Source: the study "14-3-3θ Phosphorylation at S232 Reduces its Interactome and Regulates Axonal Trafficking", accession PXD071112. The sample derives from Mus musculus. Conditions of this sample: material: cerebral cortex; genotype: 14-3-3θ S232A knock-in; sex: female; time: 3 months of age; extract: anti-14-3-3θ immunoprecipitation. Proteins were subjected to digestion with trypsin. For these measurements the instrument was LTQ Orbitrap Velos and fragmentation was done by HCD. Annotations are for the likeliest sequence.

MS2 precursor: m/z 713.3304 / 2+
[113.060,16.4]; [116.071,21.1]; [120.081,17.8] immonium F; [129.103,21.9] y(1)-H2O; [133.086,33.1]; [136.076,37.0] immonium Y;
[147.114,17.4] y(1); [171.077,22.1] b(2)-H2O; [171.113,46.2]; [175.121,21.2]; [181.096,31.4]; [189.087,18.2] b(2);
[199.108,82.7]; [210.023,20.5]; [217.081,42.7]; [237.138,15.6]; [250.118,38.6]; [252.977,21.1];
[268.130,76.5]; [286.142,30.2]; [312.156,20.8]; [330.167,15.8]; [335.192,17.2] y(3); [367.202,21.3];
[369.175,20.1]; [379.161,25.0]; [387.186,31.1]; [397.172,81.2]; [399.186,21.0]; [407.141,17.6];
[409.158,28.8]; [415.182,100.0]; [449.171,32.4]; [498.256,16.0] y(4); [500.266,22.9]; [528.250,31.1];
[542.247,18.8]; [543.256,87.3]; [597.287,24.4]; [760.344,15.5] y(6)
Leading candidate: STTNYVDFYSTK
P(correct): 90%
Elemental formula: C64H92N14O23
Theoretical neutral mass: 1424.6460 Da
Intensity explained: 14%
Taxon: Mus musculus
Observed mass: 1424.646 Da
Stretches of unproven order: S1-T2, T3-V6, D7-F8, S10-T11